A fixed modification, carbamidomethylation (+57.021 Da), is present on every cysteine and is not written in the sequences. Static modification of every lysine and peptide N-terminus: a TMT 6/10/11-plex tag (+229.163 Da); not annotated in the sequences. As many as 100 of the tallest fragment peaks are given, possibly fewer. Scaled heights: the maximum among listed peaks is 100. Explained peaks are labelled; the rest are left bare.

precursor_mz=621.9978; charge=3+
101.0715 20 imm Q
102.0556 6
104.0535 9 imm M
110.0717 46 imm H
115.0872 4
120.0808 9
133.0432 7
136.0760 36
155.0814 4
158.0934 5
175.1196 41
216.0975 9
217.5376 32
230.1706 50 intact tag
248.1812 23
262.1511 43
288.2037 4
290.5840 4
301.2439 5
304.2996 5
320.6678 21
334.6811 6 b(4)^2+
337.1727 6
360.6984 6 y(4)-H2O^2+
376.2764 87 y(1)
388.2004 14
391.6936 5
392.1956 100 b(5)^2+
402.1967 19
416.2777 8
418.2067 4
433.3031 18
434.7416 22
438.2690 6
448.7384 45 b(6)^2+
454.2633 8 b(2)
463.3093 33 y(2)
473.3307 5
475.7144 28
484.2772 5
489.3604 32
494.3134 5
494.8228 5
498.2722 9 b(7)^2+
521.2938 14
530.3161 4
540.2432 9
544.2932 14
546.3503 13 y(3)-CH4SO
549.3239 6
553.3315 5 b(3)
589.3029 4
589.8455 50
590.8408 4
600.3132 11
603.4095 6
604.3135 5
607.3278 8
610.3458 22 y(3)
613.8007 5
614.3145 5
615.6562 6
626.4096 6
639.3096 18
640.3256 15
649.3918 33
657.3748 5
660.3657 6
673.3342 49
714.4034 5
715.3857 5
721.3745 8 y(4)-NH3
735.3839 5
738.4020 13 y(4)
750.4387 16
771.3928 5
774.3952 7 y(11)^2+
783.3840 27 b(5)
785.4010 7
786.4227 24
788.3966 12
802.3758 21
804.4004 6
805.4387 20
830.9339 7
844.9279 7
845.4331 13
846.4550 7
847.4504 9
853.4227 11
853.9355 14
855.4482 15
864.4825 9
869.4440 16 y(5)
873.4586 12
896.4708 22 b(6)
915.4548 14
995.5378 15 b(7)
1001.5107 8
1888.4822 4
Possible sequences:
- SHVDDLVMQM(ox)SK (99%)
Calculated monoisotopic mass: 1862.9636 Da
Mass error: +4.3 ppm
Explained intensity: 37%
Cleavages seen: 11 of 11
Probably co-isolated: AHSDYM(ox)LYVYDSR, charge 3, m/z 622.30; its peaks: y(1) 175.1196, y(2) 262.1511, b(2) 438.2690, y(4) 540.2432, y(5) 639.3096, b(4) 640.3256, y(6) 802.3758, y(7) 915.4548

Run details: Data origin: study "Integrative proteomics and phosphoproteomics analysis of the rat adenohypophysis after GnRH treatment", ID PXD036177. The sample analysed here came from Rattus norvegicus. Sample details: material: adenohypophysis; multiplexed conditions: negative control and GnRH (gonadorelin) treated. The digest was prepared with trypsin. Run on Q Exactive HF, fragmented with HCD.